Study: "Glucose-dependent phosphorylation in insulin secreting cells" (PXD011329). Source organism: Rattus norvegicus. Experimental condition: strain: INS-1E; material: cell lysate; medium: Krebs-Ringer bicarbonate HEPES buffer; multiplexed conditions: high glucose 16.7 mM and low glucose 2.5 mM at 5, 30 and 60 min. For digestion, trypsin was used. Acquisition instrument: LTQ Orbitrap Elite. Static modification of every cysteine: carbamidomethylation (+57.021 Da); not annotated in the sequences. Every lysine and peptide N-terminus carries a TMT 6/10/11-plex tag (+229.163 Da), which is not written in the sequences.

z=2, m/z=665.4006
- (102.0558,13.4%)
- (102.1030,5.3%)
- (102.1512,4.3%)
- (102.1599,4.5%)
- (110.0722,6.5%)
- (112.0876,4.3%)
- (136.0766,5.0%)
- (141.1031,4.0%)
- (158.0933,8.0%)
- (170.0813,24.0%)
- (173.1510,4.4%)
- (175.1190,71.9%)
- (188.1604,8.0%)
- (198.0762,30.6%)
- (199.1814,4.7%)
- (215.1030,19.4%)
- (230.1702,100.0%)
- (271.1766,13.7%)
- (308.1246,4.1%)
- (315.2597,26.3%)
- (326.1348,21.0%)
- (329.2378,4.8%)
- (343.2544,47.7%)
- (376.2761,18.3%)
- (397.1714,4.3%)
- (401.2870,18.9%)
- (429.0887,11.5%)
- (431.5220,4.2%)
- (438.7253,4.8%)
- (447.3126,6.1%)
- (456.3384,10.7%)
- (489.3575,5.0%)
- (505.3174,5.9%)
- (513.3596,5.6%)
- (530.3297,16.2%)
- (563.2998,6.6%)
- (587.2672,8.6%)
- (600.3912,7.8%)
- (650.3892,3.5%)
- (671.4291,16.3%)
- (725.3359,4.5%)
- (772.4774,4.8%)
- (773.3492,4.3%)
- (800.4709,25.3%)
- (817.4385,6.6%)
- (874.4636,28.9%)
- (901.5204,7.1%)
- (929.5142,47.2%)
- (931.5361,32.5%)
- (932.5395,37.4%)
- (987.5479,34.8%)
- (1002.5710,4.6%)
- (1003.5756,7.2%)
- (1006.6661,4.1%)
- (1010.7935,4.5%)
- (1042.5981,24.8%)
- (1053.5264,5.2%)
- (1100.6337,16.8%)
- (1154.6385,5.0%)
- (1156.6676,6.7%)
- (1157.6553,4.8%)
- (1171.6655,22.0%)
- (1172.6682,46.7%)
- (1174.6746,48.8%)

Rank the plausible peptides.
LIGSAEELIR
ID confidence: secure
Could also be: none

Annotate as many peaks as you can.
102.0558 (imm(E)); 112.0876 (imm(R-NH3)); 158.0933 (y1-NH3); 175.1190 (y1); 230.1702 (cleaved tag); 271.1766 (y2-NH3); 315.2597 (a1); 343.2544 (b1); 401.2870 (y3); 456.3384 (b2); 513.3596 (b3); 530.3297 (y4); 600.3912 (b4); 671.4291 (b5); 772.4774 (a6); 800.4709 (b6); 817.4385 (y7); 874.4636 (y8); 901.5204 (a7); 929.5142 (b7); 987.5479 (y9); 1042.5981 (b8)

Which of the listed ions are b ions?
b1, b2, b3, b4, b5, b6, b7 and b8.